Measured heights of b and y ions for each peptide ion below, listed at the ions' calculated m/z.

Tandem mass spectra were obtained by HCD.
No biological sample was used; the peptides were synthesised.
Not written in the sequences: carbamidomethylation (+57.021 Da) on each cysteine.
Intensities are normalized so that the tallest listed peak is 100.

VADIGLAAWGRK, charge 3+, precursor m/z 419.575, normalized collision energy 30
mz[147.113]=3 "y1"
mz[171.113]=40 "b2"
mz[273.661]=5 "y4++"
mz[286.140]=49 "b3"
mz[303.214]=1 "y2"
mz[309.180]=8 "y5++"
mz[344.698]=13 "y6++"
mz[360.235]=23 "y3"
mz[399.224]=6 "b4"
mz[401.240]=11 "y7++"
mz[429.751]=41 "y8++"
mz[456.245]=3 "b5"
mz[486.293]=30 "y9++"
mz[543.806]=24 "y10++"
mz[546.315]=43 "y4"
mz[569.329]=2 "b6"
mz[579.325]=32 "y11++"
mz[617.352]=61 "y5"
mz[688.389]=100 "y6"
mz[801.473]=18 "y7"
mz[858.494]=80 "y8"
mz[971.578]=4 "y9"

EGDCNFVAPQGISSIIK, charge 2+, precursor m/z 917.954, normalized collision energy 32
mz[147.113]=7 "y1"
mz[260.197]=10 "y2"
mz[302.098]=4 "b3"
mz[373.281]=2 "y3"
mz[460.313]=9 "y4"
mz[462.129]=5 "b4"
mz[471.785]=2 "y9++"
mz[547.345]=28 "y5"
mz[576.172]=4 "b5"
mz[660.429]=4 "y6"
mz[717.451]=17 "y7"
mz[723.240]=9 "b6"
mz[822.309]=4 "b7"
mz[845.509]=3 "y8"
mz[893.346]=4 "b8"
mz[942.562]=100 "y9"
mz[1013.599]=72 "y10"
mz[1112.667]=30 "y11"
mz[1259.736]=9 "y12"
mz[1373.779]=4 "y13"

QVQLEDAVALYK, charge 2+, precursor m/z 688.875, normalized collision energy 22
mz[147.113]=29 "y1"
mz[228.134]=67 "b2"
mz[310.176]=100 "y2"
mz[356.193]=33 "b3"
mz[423.260]=29 "y3"
mz[469.277]=10 "b4"
mz[494.297]=52 "y4"
mz[575.311]=33 "y10++"
mz[593.366]=14 "y5"
mz[598.320]=5 "b5"
mz[664.403]=19 "y6"
mz[779.430]=71 "y7"
mz[883.452]=10 "b8"
mz[908.472]=90 "y8"
mz[954.489]=10 "b9"
mz[1021.556]=81 "y9"
mz[1067.573]=10 "b10"
mz[1149.615]=76 "y10"
mz[1230.636]=5 "b11"

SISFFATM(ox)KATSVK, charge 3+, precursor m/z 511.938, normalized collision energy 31
mz[147.113]=13 "y1"
mz[201.123]=29 "b2"
mz[246.181]=3 "y2"
mz[288.155]=4 "b3"
mz[333.213]=5 "y3"
mz[390.718]=1 "y7++"
mz[434.261]=5 "y4"
mz[441.242]=6 "y8++"
mz[476.760]=11 "y9++"
mz[505.298]=7 "y5"
mz[550.294]=40 "y10++"
mz[623.829]=16 "y11++"
mz[633.393]=6 "y6"
mz[667.345]=100 "y12++"
mz[780.428]=5 "y7"
mz[881.476]=12 "y8"
mz[952.513]=12 "y9"
mz[1099.582]=9 "y10"

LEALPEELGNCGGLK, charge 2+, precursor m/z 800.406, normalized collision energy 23
mz[243.134]=11 "b2"
mz[314.171]=52 "b3"
mz[427.255]=24 "b4"
mz[587.282]=44 "y11++"
mz[643.824]=10 "y12++"
mz[648.313]=2 "y6"
mz[653.350]=1 "b6"
mz[679.343]=4 "y13++"
mz[705.335]=9 "y7"
mz[743.864]=1 "y14++"
mz[782.393]=3 "b7"
mz[818.419]=5 "y8"
mz[895.477]=3 "b8"
mz[947.461]=3 "y9"
mz[1076.504]=2 "y10"
mz[1173.557]=100 "y11"
mz[1286.641]=3 "y12"
mz[1357.678]=5 "y13"

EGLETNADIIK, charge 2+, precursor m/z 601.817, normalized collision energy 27
mz[147.113]=23 "y1"
mz[187.071]=23 "b2"
mz[260.197]=19 "y2"
mz[300.155]=15 "b3"
mz[373.281]=10 "y3"
mz[429.198]=5 "b4"
mz[452.243]=3 "y8++"
mz[488.308]=14 "y4"
mz[508.785]=6 "y9++"
mz[559.345]=17 "y5"
mz[644.289]=3 "b6"
mz[673.388]=47 "y6"
mz[774.436]=100 "y7"
mz[830.353]=2 "b8"
mz[903.478]=63 "y8"
mz[943.437]=2 "b9"
mz[1016.562]=6 "y9"
mz[1073.584]=4 "y10"

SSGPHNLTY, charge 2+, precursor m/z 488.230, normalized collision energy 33
mz[175.071]=16 "b2"
mz[182.081]=100 "y1"
mz[283.129]=25 "y2"
mz[290.627]=3 "b6++"
mz[324.161]=5 "y5++"
mz[347.169]=3 "b7++"
mz[397.693]=4 "b8++"
mz[466.204]=11 "b5"
mz[580.247]=34 "b6"
mz[647.315]=4 "y5"
mz[693.331]=39 "b7"
mz[794.379]=17 "b8"
mz[801.389]=4 "y7"

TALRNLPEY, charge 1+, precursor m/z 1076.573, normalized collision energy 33
mz[173.092]=21 "b2"
mz[286.176]=21 "b3"
mz[408.177]=100 "y3"
mz[442.277]=80 "b4"
mz[556.320]=67 "b5"
mz[669.404]=57 "b6"
mz[791.405]=16 "y6"
mz[895.500]=95 "b8"
mz[975.526]=8 "y8"

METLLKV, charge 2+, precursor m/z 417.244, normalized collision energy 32
mz[118.086]=22 "y1"
mz[246.181]=100 "y2"
mz[261.090]=45 "b2"
mz[359.265]=36 "y3"
mz[362.138]=18 "b3"
mz[472.349]=10 "y4"
mz[475.222]=3 "b4"
mz[573.397]=48 "y5"
mz[702.440]=26 "y6"